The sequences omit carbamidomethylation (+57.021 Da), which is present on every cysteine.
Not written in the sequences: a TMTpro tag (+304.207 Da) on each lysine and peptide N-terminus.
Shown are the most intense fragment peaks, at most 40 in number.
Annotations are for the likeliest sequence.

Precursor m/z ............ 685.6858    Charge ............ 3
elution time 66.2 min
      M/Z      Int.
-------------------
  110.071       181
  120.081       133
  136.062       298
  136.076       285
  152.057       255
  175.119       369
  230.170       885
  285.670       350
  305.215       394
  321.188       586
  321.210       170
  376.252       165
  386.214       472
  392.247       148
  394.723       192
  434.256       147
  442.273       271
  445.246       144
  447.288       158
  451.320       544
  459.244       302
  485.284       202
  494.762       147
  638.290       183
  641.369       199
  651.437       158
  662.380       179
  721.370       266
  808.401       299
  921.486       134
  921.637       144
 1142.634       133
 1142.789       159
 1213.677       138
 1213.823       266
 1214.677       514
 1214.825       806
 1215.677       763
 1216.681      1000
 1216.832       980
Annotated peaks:
immonium Y 136.076
y1 175.119
tag ion 305.215
b1 376.252
y3 386.214
b2 447.288
y4 485.284
b4 662.380
Peptide matches:
  AASQSTTDYNQVVPNR [90%]
Chemical formula: C80[13C]7H140N24[15N]2O31
Calculated monoisotopic mass: 2054.0353 Da
Precursor mass error: +0.1 ppm
Matched intensity: 17%
Bonds covered: 6 of 15
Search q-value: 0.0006
From protein: Rho GTPase-activating protein 21 (ARHGAP21, Q5T5U3)
Measured neutral mass: 2054.036 Da

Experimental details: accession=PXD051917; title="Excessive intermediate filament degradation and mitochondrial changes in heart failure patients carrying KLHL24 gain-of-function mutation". The analysed material came from Homo sapiens. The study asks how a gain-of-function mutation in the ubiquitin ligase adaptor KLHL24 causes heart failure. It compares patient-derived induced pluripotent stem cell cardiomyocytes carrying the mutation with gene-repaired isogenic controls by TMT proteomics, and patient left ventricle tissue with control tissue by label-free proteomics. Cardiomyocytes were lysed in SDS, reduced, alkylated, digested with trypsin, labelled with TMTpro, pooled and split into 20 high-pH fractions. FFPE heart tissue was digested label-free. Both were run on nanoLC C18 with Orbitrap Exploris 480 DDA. Digestion protease: trypsin. Instrument: Orbitrap Exploris 480 (fragmentation by HCD).